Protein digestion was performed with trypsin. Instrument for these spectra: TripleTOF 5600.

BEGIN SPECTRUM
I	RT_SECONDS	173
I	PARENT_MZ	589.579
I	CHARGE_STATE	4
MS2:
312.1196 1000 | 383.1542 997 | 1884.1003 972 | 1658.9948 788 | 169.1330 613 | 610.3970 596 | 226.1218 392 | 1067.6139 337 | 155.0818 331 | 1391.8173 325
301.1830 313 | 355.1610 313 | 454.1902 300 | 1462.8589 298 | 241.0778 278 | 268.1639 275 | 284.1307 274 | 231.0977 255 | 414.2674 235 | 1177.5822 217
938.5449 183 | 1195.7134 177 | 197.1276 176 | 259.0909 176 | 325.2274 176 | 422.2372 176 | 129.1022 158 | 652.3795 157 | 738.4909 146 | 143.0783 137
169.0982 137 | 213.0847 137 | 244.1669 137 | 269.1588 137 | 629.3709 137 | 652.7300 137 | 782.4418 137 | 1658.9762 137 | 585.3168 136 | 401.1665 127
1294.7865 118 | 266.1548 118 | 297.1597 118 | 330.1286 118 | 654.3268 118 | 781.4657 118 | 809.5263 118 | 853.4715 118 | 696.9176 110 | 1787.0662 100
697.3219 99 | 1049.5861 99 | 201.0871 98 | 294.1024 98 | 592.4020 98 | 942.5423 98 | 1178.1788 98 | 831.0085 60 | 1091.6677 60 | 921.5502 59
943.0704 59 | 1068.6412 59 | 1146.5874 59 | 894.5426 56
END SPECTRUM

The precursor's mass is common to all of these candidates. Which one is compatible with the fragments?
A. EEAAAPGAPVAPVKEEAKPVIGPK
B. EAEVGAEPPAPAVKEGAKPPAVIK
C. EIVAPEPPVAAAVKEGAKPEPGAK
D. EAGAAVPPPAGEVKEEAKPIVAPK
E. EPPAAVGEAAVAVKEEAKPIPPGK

A

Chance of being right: 0.99
What each peak is:
129.10  y1-H2O
155.08  int. PG
169.10  int. AP
169.13  int. PV-CO
197.13  int. PV
201.09  int. EA
231.10  a2
241.08  b2-H2O
244.17  y2
259.09  b2
268.16  int. APV
301.18  y3
312.12  b3-H2O
330.13  b3
383.15  b4-H2O
401.17  b4
414.27  y4
422.24  int. PGAPV
454.19  b5-H2O
585.32  prec-NH3⁴⁺
610.40  y6
652.38  y20³⁺
697.32  b8
738.49  y7
781.47  y15²⁺
809.53  y8
921.55  y9-NH3
942.54  y19²⁺
1049.59  y10-H2O
1067.61  y10
1195.71  y11
1294.79  y12
1391.82  y13
1462.86  y14
1658.98  y16
1787.07  y18
1884.10  y19